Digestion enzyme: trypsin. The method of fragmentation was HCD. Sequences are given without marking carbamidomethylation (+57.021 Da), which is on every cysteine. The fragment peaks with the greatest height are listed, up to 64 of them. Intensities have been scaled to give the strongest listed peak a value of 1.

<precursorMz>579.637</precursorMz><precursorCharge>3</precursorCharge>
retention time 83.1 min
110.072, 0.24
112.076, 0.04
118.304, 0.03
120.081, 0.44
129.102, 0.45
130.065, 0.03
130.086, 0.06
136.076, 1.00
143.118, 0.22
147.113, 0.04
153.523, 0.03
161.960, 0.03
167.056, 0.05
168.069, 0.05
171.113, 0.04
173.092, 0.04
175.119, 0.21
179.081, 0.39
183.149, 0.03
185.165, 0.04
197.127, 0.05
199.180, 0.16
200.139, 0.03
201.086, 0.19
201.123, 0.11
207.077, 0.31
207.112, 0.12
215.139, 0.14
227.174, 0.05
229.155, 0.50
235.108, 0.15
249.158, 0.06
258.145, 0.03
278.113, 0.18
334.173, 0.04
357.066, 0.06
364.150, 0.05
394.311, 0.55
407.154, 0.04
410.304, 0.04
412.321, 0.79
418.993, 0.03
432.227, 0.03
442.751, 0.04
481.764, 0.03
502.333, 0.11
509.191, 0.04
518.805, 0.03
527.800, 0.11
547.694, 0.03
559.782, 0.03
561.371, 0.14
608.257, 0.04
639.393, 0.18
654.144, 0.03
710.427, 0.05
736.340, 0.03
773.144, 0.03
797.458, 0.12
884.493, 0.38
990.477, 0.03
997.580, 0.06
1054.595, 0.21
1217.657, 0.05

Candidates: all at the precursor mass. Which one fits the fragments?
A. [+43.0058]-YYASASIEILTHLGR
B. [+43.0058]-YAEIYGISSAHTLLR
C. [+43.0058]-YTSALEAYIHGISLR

[+43.0058]-YAEIYGISSAHTLLR, candidate B. Totals of matched b and y ions: 2 for A, 14 for B and 2 for C.

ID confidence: 0.99
Peaks accounted for: 110.072 Imm-H; 136.076 Imm-Y; 143.118 GI-CO internal; 171.113 GI internal; 173.092 AE-CO internal; 175.119 y1; 179.081 a1; 197.127 TL-H2O internal; 199.180 LL-CO internal; 201.086 AE internal; 201.123 IS internal; 207.077 b1; 215.139 TL internal; 227.174 LL internal; 258.145 GIS internal; 278.113 b2; 334.173 IYG internal; 407.154 b3; 442.751 y8(2+); 502.333 y4; 518.805 y10-H2O(2+); 527.800 y10(2+); 639.393 y5; 710.427 y6; 797.458 y7; 884.493 y8; 997.580 y9; 1054.595 y10; 1217.657 y11